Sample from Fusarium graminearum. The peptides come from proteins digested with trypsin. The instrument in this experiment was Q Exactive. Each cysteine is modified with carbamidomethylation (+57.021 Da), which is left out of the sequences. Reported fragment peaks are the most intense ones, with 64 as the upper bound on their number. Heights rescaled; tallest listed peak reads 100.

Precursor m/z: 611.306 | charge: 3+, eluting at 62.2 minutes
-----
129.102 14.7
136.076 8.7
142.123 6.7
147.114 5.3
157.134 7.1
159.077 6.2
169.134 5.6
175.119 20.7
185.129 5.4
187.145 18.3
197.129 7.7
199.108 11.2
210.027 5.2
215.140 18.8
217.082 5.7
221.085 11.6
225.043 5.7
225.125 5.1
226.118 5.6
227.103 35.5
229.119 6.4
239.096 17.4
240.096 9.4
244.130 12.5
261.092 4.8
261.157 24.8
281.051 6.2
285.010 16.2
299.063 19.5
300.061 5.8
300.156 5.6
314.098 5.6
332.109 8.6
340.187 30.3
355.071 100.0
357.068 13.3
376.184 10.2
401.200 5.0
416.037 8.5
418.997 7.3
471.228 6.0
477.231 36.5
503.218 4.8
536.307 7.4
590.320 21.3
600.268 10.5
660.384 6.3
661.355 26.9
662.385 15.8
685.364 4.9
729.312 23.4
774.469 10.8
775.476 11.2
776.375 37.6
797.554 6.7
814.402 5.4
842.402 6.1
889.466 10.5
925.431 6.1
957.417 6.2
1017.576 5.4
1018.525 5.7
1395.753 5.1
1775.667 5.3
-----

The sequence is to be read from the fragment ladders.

Neutral precursor mass: 1830.896 Da, from m/z 611.306 at charge 3+.

With water plus a proton (19.018) as the starting point, the y ladder from the C-terminus reads:
y1 147.114: +128.096 = K
y2 261.157: +114.043 = N
y3 376.184: +115.027 = D
y4 477.231: +101.047 = T
y5 590.320: +113.089 = L/I
y6 661.355: +71.035 = A
y7 776.375: +115.020 = D
y8 889.466: +113.091 = L/I
y9 1018.525: +129.059 = E
From the final y ion to the whole peptide (MH+): 813.38 = an open gap

Here is the b series, read from the N-terminus and starting from a proton (1.007):
b2 215.140: +214.133 = a gap, perhaps L/I + T
b ion 685.364: +470.224 = an open gap
b ion 814.402: +129.038 = E

So far the sequence reads <gap 214.133><gap 470.224>EELDALTDNK, with masses in place of the unread parts. L is written for L/I.

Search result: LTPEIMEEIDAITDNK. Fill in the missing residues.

The gap of 214.133 is LT, calculated 214.132.
The gap of 470.224 is PEIM, calculated 470.220.
The peptide's calculated mass is 1830.892 Da.

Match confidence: confident, 99%
Peak assignments:
- 147.114: y(1)
- 261.157: y(2)
- 376.184: y(3)
- 477.231: y(4)
- 590.320: y(5)
- 661.355: y(6)
- 776.375: y(7)
- 889.466: y(8)
- 1018.525: y(9)
- 215.140: b(2)
- 685.364: b(6)
- 814.402: b(7)
- 129.102: y(1)-H2O
- 244.130: y(2)-NH3
- 197.129: b(2)-H2O
- 536.307: b(5)-H2O
- 925.431: b(8)-H2O
- 187.145: a(2)
- 300.156: internal-IDA
- 340.187: internal-PEI
- 471.228: internal-PEIM
- 503.218: internal-EIME
- 600.268: internal-PEIME
- 729.312: internal-PEIMEE